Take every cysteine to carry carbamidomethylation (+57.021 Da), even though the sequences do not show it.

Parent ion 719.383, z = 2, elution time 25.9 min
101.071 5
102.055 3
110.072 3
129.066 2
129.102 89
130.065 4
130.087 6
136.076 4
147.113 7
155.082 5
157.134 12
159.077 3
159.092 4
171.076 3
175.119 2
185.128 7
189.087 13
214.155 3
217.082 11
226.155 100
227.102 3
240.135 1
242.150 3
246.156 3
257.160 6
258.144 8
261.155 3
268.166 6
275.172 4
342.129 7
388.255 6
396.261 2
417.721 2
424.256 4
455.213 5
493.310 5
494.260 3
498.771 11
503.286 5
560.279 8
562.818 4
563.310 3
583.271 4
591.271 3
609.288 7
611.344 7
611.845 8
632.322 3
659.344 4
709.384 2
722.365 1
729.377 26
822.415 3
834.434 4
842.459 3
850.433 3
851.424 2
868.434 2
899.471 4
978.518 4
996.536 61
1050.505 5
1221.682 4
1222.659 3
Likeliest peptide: SEPKPGLPEDLQK
Posterior probability: 0.99
Modified residues: none | Matched intensity: 62% | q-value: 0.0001 | Protein's organism: Homo sapiens | Observed mass: 1436.751 Da | Order not shown by the fragments: S1-E2
Peak annotations: 101.071 immonium Q | 102.055 immonium E | 129.102 y1-H2O | 130.087 y1-NH3 | 147.113 y1 | 189.087 a2 | 217.082 b2 | 257.160 y2-H2O | 258.144 y2-NH3 | 268.166 int. PGL | 275.172 y2 | 342.129 int. PED | 388.255 y3 | 396.261 int. KPGL | 455.213 int. LPED | 493.310 int. PKPGL | 494.260 int. PGLPE | 498.771 y9++ | 503.286 y4 | 562.818 y10++ | 583.271 int. PEDLQ | 609.288 int. PGLPED | 611.344 y11++ | 611.845 y11++ 13C | 632.322 y5 | 709.384 b7 | 729.377 y6 | 842.459 y7 | 899.471 y8 | 978.518 y9-H2O | 996.536 y9 | 1050.505 b10 | 1221.682 y11

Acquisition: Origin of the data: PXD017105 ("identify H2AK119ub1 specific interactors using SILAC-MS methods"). Organism(s): Homo sapiens. Conditions of this sample: strain: HEK293T; material: nuclear extract pull-down; extract: mononucleosome pull-down, in-gel digest; bait: H2AK119ub1 mononucleosome and unmodified H2A mononucleosome mixed. Protein digestion was performed with trypsin. Fragmentation: HCD; instrument: Q Exactive.